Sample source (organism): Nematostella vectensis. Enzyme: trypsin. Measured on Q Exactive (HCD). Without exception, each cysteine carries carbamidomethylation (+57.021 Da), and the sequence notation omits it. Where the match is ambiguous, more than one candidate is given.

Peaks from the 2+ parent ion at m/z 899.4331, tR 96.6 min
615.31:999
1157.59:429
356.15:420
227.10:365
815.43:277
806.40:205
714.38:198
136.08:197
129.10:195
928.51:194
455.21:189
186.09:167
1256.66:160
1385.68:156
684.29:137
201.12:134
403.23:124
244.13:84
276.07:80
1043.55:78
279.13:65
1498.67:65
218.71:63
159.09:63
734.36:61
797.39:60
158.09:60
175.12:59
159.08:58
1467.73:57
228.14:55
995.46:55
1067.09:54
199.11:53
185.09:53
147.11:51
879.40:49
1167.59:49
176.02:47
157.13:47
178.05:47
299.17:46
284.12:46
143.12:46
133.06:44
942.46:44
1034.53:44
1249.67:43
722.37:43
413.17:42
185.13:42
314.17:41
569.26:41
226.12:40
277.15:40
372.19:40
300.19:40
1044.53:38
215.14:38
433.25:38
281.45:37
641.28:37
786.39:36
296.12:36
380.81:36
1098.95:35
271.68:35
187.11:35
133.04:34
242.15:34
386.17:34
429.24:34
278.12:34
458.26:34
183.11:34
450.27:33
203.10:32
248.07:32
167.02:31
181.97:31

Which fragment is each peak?
158.09 y1-NH3, 159.08 a2, 175.12 y1, 183.11 int(TV-H2O), 199.11 int(PE-CO), 201.12 int(TV), 215.14 int(LT), 227.10 int(PE), 284.12 b3, 356.15 int(PEE), 403.23 y3, 413.17 b4, 429.24 int(DLTV), 455.21 int(PEEV), 615.31 y5, 641.28 b6, 684.29 int(PEEVND), 714.38 y6, 797.39 y14-H2O²⁺, 806.40 y14²⁺, 815.43 y7, 928.51 y8, 1043.55 y9, 1157.59 y10, 1256.66 y11, 1385.68 y12

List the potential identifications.
DAPEEVNDLTVPDVER
Conf.: 99%

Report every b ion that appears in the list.
b3, b4 and b6.